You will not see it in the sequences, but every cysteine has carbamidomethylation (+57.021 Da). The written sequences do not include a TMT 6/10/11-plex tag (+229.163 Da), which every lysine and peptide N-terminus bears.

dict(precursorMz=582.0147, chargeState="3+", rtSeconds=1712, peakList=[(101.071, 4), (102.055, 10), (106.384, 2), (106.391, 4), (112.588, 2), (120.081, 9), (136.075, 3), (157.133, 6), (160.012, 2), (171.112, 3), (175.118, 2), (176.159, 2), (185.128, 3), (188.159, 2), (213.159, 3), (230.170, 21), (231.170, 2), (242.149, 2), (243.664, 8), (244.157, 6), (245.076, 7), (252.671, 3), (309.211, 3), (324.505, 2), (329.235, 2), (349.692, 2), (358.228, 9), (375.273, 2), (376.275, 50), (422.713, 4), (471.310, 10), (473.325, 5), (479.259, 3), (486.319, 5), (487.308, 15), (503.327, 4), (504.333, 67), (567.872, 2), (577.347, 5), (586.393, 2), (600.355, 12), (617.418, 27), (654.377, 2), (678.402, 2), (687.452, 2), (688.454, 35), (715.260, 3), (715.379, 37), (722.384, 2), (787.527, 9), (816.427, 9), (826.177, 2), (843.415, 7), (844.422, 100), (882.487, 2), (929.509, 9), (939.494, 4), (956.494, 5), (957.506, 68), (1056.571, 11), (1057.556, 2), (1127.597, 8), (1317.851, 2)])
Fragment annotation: 101.071 [immonium Q] | 102.055 [immonium E] | 157.133 [internal AL-CO] | 171.112 [internal VA] | 185.128 [internal AL] | 213.159 [internal LV] | 230.170 [tag ion] | 242.149 [internal LQ] | 244.157 [y2-NH3^2+] | 245.076 [internal ED] | 252.671 [y2^2+] | 309.211 [y3^2+] | 358.228 [b1] | 376.275 [y1] | 471.310 [b2] | 486.319 [y2-H2O] | 487.308 [y2-NH3] | 504.333 [y2] | 600.355 [b3] | 617.418 [y3] | 688.454 [y4] | 715.379 [b4] | 787.527 [y5] | 816.427 [a5] | 844.422 [b5] | 929.509 [a6] | 939.494 [b6-H2O] | 957.506 [b6] | 1056.571 [b7]
Sequence: QLEDELVALQK (99%)
PTMs: only the fixed ones
Elemental formula: C72[13C]8H136N16[15N]2O24
Mass error: +2.2 ppm
Matched intensity: 83%
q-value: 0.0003
Precursor neutral mass: 1743.022 Da
Residues whose order the peaks leave open: none

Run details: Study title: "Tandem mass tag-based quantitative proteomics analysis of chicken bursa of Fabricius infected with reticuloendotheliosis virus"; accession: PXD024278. Material from Gallus gallus was analysed. Sample details: strain: specific-pathogen-free chicken; material: bursa of Fabricius; fraction: 8. For digestion, trypsin was used. Data were collected with HCD fragmentation on Q Exactive Plus.